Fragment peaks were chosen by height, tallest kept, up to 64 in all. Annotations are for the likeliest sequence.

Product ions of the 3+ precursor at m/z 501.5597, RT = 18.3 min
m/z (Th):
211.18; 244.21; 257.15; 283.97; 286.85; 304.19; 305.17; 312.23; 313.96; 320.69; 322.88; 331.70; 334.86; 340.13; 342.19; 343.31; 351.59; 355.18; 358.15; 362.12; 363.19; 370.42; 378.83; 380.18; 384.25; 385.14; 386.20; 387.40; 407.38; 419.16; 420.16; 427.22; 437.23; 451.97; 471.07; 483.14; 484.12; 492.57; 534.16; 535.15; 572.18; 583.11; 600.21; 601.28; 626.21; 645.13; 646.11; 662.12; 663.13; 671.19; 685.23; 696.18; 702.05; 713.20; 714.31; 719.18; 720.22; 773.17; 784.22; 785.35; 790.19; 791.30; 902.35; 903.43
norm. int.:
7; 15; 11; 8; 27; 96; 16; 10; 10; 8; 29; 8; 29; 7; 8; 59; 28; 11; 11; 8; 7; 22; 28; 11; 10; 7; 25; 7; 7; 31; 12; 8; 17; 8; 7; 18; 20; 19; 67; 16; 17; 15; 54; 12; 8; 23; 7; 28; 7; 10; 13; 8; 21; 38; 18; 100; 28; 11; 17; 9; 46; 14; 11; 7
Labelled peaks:
y(2): 304.19
y(5)++: 331.70
b(3)-H2O: 362.12
b(3): 380.18
y(3): 419.16
y(3) M+1: 420.16
b(4): 437.23
y(4): 534.16
y(4) M+1: 535.15
b(5)-NH3: 583.11
b(5) or b(11)++: 600.21
y(5)-NH3: 645.13
y(5)-NH3 M+1: 646.11
y(5): 662.12
y(5) M+1: 663.13
b(6): 713.20
b(6) M+1: 714.31
y(6): 719.18
y(6) M+1: 720.22
b(7): 784.22
b(7) M+1: 785.35
y(7): 790.19
y(7) M+1: 791.30
Candidate sequences:
1) NQHGYLAGQDDER - 99%
Formula: C61H91N21O24
Calculated mass: 1501.6546 Da
Precursor mass error: +1.8 ppm
Share of listed intensity explained: 53%
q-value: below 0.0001
Protein: Probable murein peptide carboxypeptidase (ykfA, O34851)
Organism: Bacillus subtilis
Measured neutral mass: 1501.657 Da
Residues whose order the peaks leave open: N1-H3, Y5-L6, E12-R13

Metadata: Sample origin: Bacillus subtilis subsp. subtilis NCIB 3610 = ATCC 6051 = DSM 10. Digestion was done with trypsin. Frag. method: HCD. Fragment masses are of low resolution, good to about 0.5 m/z.